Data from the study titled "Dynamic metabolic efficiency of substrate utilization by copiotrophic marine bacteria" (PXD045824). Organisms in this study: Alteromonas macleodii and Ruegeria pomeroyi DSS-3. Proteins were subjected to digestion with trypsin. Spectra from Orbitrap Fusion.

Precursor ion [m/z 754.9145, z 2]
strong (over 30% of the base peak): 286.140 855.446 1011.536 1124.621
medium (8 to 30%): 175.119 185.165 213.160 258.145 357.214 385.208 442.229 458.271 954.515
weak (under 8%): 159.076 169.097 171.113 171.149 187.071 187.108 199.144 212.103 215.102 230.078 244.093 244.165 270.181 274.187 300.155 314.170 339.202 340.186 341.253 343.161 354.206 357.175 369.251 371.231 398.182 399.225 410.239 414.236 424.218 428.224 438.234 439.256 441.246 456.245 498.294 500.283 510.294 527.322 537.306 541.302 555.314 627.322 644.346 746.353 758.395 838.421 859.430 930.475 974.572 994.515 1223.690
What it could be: {"ADVVIGVPNWPSVR": 0.99}
Modifications: none | Molecular formula: C69H109N19O19 | Calculated monoisotopic mass: 1507.8147 Da | Mass error: -0.2 ppm | Explained intensity: 84% | Bonds covered: 11 of 13 | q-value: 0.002 | Protein: Glycine betaine/proline ABC transporter, periplasmic substrate-binding protein (SPOA0231, Q5LKZ8) | Position in protein: 23-36 | Protein's organism: Ruegeria pomeroyi | Neutral mass: 1507.814 Da | Stretches of unproven order: A1-D2, P11-S12
Assignments: {"y1": 175.119, "y2": 274.187, "y4": 458.271, "y5": 644.346, "y6": 758.395, "y7": 855.446, "y7^2": 428.224, "y8": 954.515, "y9": 1011.536, "y10": 1124.621, "y11": 1223.690, "b2": 187.071, "b3": 286.140, "b4": 385.208, "b5": 498.294, "b6": 555.314, "y4-NH3": 441.246, "y5-NH3": 627.322, "y7-NH3": 838.421, "y9-NH3": 994.515, "b6-H2O": 537.306, "a2": 159.076, "a3": 258.145, "a4": 357.214, "a6": 527.322, "int SV-H2O": 169.097, "int IG": 171.113, "int VV-CO": 171.149, "int VI-CO": 185.165, "int SV": 187.108, "int VV": 199.144, "int PN": 212.103, "int VI": 213.160, "int DV": 215.102, "int VIG": 270.181, "int DVV": 314.170, "int VVIG": 369.251, "int PNW": 398.182}